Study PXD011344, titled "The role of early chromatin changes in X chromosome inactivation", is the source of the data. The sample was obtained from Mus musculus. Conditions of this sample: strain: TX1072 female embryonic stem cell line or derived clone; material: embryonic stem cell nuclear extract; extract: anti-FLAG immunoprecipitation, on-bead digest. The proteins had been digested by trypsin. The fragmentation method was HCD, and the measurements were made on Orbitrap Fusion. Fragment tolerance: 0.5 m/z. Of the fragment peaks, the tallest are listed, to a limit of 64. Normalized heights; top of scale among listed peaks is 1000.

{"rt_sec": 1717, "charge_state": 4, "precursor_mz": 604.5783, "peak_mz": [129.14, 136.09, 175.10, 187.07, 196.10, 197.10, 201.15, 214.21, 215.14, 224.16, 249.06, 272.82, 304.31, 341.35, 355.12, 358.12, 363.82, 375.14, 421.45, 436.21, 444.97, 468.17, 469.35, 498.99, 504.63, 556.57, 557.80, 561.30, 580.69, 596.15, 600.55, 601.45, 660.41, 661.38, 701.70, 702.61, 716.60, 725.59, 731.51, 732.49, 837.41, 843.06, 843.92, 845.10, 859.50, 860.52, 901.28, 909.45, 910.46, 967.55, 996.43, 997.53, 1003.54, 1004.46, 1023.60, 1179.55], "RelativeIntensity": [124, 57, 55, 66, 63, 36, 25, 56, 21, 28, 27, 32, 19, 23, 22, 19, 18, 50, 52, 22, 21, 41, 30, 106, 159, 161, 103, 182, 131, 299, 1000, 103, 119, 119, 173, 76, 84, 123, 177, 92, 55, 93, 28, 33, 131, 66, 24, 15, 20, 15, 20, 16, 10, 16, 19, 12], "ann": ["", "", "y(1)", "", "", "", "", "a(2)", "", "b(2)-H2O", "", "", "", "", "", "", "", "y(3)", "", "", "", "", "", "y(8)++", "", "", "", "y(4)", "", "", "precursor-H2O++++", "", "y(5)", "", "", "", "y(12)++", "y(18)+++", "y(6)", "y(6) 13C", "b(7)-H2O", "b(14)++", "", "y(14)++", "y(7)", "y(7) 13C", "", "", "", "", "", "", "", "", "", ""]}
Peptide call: QIKDLEQEKGHLHQAVWSLR
How sure: 0.99
Other possibilities: nothing close
Theoretical neutral mass: 2414.2819 Da
Backbone bonds with an ion: 10 of 19
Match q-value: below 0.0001
Source protein: Protein Daple (Ccdc88c, Q6VGS5)
Species: Mus musculus
Measured neutral mass: 2414.284 Da
Order taken from the database: Q1-I2, K3-E6, Q7-E8, K9-L12, S18-L19